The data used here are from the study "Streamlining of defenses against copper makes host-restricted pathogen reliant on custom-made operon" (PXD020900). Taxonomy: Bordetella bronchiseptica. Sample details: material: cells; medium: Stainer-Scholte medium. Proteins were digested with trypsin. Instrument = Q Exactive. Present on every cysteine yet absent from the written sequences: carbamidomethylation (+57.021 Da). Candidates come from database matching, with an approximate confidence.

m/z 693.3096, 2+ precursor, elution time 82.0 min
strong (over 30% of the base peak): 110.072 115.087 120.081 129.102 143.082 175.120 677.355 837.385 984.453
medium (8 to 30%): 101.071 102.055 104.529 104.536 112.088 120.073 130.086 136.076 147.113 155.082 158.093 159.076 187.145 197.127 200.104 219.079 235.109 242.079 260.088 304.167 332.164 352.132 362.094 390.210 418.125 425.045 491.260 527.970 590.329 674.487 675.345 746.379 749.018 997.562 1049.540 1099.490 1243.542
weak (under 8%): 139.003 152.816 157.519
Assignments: 175.120 (y1) | 390.210 (y4) | 491.260 (y5) | 590.329 (y6) | 677.355 (y7) | 837.385 (y8) | 984.453 (y9) | 1099.490 (y10) | 1243.542 (y12) | 143.082 (b2) | 200.104 (b3) | 158.093 (y1-NH3) | 115.087 (a2) | 159.076 (TG internal) | 242.079 (GSD-H2O internal) | 260.088 (GSD internal) | 112.088 (imm(R-NH3)) | 120.081 (imm(F))
Likeliest peptide: AAGSDFCSVTGGTR - 0.99
Elemental formula: C55H88N18O22S
Calculated monoisotopic mass: 1384.6041 Da
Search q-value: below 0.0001
Species: Bordetella bronchiseptica
Neutral mass: 1384.605 Da